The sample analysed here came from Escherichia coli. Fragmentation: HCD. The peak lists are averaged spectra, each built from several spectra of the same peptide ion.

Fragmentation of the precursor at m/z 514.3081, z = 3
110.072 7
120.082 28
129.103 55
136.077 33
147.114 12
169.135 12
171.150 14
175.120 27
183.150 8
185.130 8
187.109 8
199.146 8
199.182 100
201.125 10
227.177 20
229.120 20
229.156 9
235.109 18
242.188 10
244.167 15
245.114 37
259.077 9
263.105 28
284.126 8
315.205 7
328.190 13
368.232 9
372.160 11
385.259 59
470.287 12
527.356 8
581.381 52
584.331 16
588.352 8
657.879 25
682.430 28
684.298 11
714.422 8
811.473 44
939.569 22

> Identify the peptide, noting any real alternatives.
LIDFLKETPVPLR, probability 99%

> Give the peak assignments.
175.120 y1 | 385.259 y3 | 581.381 y5 | 682.430 y6 | 811.473 y7 | 939.569 y8 | 470.287 y8^2+ | 657.879 y11^2+ | 714.422 y12^2+ | 227.177 b2 | 368.232 y3-NH3 | 199.182 a2 | 201.125 int. ID-CO | 229.120 int. ID | 235.109 int. DF-CO | 242.188 int. LK | 263.105 int. DF | 120.082 immonium F

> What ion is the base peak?
m/z 199.182 corresponds to a2, i.e. the first 2 residues (LI), charge 1+, minus CO.